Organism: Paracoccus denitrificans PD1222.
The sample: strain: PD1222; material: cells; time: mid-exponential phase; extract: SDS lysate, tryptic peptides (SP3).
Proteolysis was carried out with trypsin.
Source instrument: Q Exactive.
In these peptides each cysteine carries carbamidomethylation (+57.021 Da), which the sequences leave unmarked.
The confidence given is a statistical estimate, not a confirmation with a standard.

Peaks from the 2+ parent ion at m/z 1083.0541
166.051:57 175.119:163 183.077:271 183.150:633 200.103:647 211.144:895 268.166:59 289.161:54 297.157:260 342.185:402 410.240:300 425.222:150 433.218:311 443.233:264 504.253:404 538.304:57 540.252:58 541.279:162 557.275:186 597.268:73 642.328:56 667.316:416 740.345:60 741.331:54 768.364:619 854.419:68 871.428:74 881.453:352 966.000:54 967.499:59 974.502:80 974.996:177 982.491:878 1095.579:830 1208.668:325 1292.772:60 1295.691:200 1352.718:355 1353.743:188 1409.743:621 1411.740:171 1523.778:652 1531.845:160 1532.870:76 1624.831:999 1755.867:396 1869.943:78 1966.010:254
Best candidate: AQPLMTNGGSIITLTYAGSNR
Confidence: 99%
Mods: none | Bond coverage: 18 of 20 | Species: Paracoccus denitrificans | Order not fixed by the main ion series: A1-Q2, G18-S19
Marked peaks: 175.119 -> y1; 183.077 -> b2-17; 183.150 -> int. PL-28; 200.103 -> b2; 211.144 -> int. PL; 289.161 -> y2; 297.157 -> b3; 342.185 -> int. PLM; 410.240 -> b4; 433.218 -> y4; 443.233 -> int. PLMT; 504.253 -> y5; 541.279 -> b5; 557.275 -> int. PLMTN; 642.328 -> b6; 667.316 -> y6; 768.364 -> y7; 881.453 -> y8; 974.502 -> y19-18^2; 974.996 -> y19-17^2; 982.491 -> y9; 1095.579 -> y10; 1208.668 -> y11; 1295.691 -> y12; 1352.718 -> y13; 1409.743 -> y14; 1523.778 -> y15; 1624.831 -> y16; 1755.867 -> y17; 1966.010 -> y19